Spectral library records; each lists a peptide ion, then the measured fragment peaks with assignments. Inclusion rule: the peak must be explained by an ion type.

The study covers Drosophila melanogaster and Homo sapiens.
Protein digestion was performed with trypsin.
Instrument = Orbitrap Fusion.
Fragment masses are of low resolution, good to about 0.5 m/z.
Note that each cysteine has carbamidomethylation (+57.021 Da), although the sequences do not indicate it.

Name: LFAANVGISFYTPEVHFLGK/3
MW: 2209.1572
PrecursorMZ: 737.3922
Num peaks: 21
120.10 92 Imm-F
129.00 15 y1-H2O
136.07 44 Imm-Y
147.10 16 y1
186.10 14 y2-H2O
187.02 17 y2-NH3
204.03 15 y2
233.13 100 a2
261.13 44 b2
332.15 26 b3
403.15 13 b4
463.60 34 y8²⁺
464.23 23 y4
514.23 18 y9²⁺
601.15 28 y5
700.26 16 y6
855.35 12 b9-H2O
926.36 84 y8
927.37 31 y8+i
1027.36 26 y9
1190.50 17 y10
ID confidence: 99%

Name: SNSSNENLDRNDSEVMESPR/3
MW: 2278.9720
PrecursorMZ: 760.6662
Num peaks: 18
157.05 27 y1-H2O
175.08 20 y1
185.05 15 b2-NH3
202.11 34 b2
255.07 16 y2-NH3
272.25 15 y2
359.18 16 y3
488.19 12 y4
619.19 36 b6 or y5
660.18 33 y11²⁺
717.27 11 b13²⁺
718.29 48 y6
719.35 20 y6+i
774.33 16 y13²⁺
831.45 61 y14²⁺ or b15²⁺
952.76 58 y16²⁺
996.52 32 y17²⁺
1040.06 100 y18²⁺
ID confidence: 99%

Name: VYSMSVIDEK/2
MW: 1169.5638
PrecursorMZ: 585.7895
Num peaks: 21
129.18 11 y1-H2O
136.08 96 Imm-Y
147.20 11 y1
235.15 100 a2
258.12 12 y2-H2O
263.12 26 b2
276.14 21 y2
332.17 9 b3-H2O
350.12 11 b3
391.14 19 y3
504.23 21 y4
603.19 9 y5
690.23 30 y6
691.22 8 y6+i
821.29 17 y7
822.28 6 y7+i
890.26 6 y8-H2O
908.29 96 y8
909.27 36 y8+i
1071.34 20 y9
1072.37 10 y9+i
ID confidence: 99%